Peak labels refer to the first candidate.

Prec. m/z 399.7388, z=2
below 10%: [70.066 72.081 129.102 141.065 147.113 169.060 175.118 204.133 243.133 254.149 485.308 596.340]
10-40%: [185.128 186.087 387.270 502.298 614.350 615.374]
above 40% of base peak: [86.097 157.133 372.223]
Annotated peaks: 147.113 y1 +K; 204.133 y2 +G; 372.223 y4 +PA; 485.308 y5 +L; 614.350 y6 +E; 185.128 b2 +AI; 129.102 y1-H2O; 596.340 y6-H2O; 157.133 a2; 243.133 internal IE; 70.066 immonium P; 86.097 immonium L/I
Best candidate: AIELPAGK (prob. 0.99)
Formula: C36H63N9O11; Theoretical neutral mass: 797.4647 Da; Precursor error: -2.1 ppm; Matched intensity: 79%; Taxon: Pseudomonas putida; Neutral mass: 797.463 Da

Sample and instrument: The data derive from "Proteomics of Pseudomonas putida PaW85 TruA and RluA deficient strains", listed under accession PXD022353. The biological source of the sample is Pseudomonas putida KT2440. Sample conditions: strain: PaW85 (KT2440 isogenic); material: whole cells; genotype: rluA deletion; medium: M9 glucose + casamino acids; time: mid-log phase. Proteolysis was carried out with trypsin. Measurements were performed with LTQ Orbitrap XL as the instrument.